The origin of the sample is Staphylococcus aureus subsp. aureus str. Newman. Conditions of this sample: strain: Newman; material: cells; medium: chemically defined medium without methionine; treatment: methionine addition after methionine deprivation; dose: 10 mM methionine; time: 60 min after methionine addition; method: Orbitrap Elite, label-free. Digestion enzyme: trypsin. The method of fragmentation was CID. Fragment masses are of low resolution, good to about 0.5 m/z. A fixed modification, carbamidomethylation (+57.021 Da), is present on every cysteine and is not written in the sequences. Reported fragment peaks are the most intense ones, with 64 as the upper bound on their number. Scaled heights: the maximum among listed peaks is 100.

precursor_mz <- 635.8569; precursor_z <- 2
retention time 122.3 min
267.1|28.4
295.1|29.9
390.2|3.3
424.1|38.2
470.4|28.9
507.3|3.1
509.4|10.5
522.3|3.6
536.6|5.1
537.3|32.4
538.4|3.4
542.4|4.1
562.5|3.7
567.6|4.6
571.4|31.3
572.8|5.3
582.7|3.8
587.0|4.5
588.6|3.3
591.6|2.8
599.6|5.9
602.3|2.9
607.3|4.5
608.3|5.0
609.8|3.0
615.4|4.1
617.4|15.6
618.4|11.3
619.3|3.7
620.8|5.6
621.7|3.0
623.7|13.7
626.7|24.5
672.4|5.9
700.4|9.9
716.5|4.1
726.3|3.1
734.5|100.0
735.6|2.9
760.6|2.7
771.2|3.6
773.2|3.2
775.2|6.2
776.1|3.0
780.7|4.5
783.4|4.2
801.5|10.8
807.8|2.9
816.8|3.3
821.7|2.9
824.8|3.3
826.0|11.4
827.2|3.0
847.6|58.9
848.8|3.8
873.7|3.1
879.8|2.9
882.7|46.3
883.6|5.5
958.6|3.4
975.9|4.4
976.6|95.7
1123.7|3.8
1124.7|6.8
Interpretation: FFEIYTPLLK
Estimated confidence: near certain, 99%
Molecular formula: C65H95N11O15
Calculated monoisotopic mass: 1269.7009 Da
Protein: tRNA 5-hydroxyuridine methyltransferase (trmR, A0A0H3K8U9)
Species: Staphylococcus aureus
Fragment ions:
470.4 → y4
571.4 → y5
734.5 → y6
847.6 → y7
976.6 → y8
1123.7 → y9
295.1 → b2
424.1 → b3
537.3 → b4
700.4 → b5
801.5 → b6
1124.7 → b9
716.5 → y6-H2O
958.6 → y8-H2O
783.4 → b6-H2O
267.1 → a2
509.4 → a4
626.7 → precursor-H2O²⁺
538.4 → b4 13C
735.6 → y6 13C